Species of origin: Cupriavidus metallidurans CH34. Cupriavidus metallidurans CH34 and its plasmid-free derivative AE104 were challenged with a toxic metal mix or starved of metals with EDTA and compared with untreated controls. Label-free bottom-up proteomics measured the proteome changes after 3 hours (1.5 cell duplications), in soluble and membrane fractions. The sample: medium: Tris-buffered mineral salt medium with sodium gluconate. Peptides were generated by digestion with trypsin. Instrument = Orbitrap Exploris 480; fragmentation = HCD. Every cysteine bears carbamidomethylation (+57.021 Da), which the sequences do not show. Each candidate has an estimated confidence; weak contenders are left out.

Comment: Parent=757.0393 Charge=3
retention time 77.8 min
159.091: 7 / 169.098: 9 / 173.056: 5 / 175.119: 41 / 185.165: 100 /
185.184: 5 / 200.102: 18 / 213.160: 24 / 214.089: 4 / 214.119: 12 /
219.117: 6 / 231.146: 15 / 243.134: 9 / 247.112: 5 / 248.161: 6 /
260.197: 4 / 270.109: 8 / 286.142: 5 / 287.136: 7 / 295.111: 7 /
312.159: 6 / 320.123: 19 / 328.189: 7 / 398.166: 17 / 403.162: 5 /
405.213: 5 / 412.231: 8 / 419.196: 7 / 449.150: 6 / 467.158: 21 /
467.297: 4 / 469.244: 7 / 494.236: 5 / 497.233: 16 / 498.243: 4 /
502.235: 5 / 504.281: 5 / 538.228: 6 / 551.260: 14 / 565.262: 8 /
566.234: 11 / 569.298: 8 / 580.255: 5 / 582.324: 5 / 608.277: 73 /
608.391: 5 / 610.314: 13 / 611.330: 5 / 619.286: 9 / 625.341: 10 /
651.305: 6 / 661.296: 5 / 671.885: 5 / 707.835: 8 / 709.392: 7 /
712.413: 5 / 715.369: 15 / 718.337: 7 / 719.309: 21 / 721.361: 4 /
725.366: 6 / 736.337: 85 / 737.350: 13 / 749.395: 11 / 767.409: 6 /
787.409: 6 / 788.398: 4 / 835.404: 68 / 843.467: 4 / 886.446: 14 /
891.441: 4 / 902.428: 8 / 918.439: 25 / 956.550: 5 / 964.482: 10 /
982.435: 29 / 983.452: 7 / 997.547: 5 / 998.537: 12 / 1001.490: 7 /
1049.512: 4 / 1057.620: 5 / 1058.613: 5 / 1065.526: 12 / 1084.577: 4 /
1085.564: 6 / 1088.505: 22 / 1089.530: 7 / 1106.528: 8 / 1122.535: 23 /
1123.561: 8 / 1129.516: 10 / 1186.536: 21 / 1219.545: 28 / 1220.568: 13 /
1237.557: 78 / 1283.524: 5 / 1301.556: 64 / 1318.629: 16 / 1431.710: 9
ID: AAAQPGDQVLVMSN(deam)GGFGGVHQK (prob. 90%)
PTMs: deamidation on N14
Theoretical neutral mass: 2268.0957 Da
Mass error: +0.2 ppm
Matched intensity: 11%
Backbone bonds with an ion: 10 of 22
From protein: UDP-N-acetylmuramate--L-alanyl-gamma-D-glutamyl-meso-2,6-diaminoheptandioate ligase (mpl, Q1LIU4)
Position in protein: 446-468
Organism: Cupriavidus metallidurans
Peak identities: {"y12": 1219.55, "y11": 1088.51, "y13": 1318.63, "y9": 886.45, "b3": 214.12, "y6": 625.34, "y19 2+": 964.48, "y14": 1431.71, "y14-NH3 2+": 707.84, "y3": 412.23, "y10": 1001.49, "y13-NH3 2+": 651.31}